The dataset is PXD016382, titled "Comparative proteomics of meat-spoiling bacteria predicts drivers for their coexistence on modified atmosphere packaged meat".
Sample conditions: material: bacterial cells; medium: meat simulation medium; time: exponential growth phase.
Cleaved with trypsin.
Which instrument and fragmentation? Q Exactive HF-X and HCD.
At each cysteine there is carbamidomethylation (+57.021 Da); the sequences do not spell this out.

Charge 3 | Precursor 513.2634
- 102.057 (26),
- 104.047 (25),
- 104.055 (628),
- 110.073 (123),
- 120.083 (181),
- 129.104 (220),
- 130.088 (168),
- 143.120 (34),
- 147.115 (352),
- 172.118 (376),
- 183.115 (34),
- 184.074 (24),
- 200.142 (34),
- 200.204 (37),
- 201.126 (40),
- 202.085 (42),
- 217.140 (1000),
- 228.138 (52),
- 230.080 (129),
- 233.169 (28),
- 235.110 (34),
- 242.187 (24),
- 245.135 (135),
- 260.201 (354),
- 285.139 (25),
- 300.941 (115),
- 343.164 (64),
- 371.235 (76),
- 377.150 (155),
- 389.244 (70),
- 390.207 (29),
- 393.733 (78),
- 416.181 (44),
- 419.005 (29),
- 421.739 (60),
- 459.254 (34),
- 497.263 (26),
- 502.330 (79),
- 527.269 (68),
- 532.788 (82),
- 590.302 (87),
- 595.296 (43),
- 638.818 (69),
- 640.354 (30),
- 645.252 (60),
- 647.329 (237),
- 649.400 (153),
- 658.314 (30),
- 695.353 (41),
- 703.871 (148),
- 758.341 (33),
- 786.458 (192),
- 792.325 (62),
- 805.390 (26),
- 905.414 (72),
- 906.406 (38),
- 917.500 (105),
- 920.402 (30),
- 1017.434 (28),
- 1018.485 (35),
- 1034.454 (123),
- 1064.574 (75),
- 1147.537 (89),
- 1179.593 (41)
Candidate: MLNDFMHFIEIK
Confidence: 0.99
Modified residues: none
Elemental formula: C71H108N16O18S2
Calculated monoisotopic mass: 1536.7469 Da
Source protein: Aromatic acid exporter family protein (RAK27_01040, A0AAW9JLG8)
Residues: 308-319
Neutral mass: 1536.768 Da
Ions assigned:
147.115 y1
260.201 y2
389.244 y3
502.330 y4
649.400 y5
786.458 y6
393.733 y6^2+
917.500 y7
459.254 y7^2+
1064.574 y8
532.788 y8^2+
1179.593 y9
590.302 y9^2+
647.329 y10^2+
703.871 y11^2+
245.135 b2
129.104 y1-H2O
130.088 y1-NH3
242.187 y2-H2O
371.235 y3-H2O
638.818 y10-NH3^2+
695.353 y11-NH3^2+
217.140 a2
200.142 internal LN-CO
202.085 internal ND-CO
228.138 internal LN
230.080 internal ND
285.139 internal HF
343.164 internal LND
377.150 internal NDF
390.207 internal FIE
416.181 internal FMH
527.269 internal HFIE
102.057 imm E
104.055 imm M
110.073 imm H
120.083 imm F